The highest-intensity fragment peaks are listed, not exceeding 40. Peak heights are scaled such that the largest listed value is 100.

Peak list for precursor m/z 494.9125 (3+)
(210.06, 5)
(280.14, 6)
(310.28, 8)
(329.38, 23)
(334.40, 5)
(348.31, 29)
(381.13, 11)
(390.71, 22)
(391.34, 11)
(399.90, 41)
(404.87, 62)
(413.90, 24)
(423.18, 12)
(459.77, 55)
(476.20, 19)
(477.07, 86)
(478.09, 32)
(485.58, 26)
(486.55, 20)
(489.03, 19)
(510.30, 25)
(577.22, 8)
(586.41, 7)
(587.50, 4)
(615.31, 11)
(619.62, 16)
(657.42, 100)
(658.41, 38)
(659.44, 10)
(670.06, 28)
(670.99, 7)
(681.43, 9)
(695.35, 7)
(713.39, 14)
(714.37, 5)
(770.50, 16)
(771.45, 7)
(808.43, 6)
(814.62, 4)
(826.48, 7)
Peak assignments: y2 +YK (310.28), y3 +I (423.18), y4 +S (510.30), y5 +F (657.42), y5(2+) (329.38), y6 +I (770.50), y10(2+) (619.62), y11(2+) +T (670.06), b7 (713.39), b8 +I (826.48), b8(2+) (413.90), b7-18 (695.35), b7-18(2+) (348.31), b8-18 (808.43), b8-18(2+) (404.87), parent-18(3+) (489.03), y5 isotope (658.41), b7 isotope (714.37), y6 isotope (771.45)
Peptide: SGTSH[+57.0215]DAIFSIYK
P(correct): 35%
Lower-ranked matches: SGTSHD[+57.0215]AIFSIYK, probability 35%; another sequence or form, probability 30%
Precursor neutral mass: 1481.716 Da

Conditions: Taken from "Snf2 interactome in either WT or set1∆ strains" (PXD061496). The material is from Saccharomyces cerevisiae. Sample conditions: material: Snf2-GFP affinity purification; extract: GFP nanobody pull-down, in-gel trypsin digest. Protease for the digest: trypsin. Instrument: Orbitrap Fusion. Fragment tolerance: 0.5 m/z.